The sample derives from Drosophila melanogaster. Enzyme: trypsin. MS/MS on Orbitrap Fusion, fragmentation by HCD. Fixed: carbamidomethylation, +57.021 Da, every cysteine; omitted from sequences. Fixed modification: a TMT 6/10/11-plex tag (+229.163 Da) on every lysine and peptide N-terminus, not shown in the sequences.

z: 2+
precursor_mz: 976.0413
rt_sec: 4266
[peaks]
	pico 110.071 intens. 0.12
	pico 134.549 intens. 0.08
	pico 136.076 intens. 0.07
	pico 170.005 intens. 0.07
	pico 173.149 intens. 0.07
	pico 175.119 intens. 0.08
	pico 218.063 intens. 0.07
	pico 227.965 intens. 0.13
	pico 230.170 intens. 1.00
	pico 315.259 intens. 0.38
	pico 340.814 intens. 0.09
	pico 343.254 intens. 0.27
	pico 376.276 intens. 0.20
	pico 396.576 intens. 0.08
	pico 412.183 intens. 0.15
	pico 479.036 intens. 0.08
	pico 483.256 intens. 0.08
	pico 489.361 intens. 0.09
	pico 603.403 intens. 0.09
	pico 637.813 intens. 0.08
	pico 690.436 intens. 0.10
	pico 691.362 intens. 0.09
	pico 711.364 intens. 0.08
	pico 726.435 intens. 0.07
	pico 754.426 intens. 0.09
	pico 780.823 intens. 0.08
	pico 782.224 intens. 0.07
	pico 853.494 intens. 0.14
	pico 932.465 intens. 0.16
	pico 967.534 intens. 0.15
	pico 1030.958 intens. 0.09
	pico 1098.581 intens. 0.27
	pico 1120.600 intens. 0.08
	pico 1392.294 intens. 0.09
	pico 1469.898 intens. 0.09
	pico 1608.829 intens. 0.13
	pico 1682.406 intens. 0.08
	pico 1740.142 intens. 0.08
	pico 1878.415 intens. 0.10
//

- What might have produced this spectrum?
  LPENAVMNYSNLK
Confidence: almost certain

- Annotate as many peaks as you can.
  136.076: Imm-Y | 230.170: cleaved tag | 315.259: a1 | 343.254: b1 | 376.276: y1 | 412.183: PENA internal | 489.361: y2 | 603.403: y3 | 690.436: y4 | 726.435: a5 | 754.426: b5 | 853.494: b6 | 967.534: y6 | 1098.581: b8 | 1608.829: y12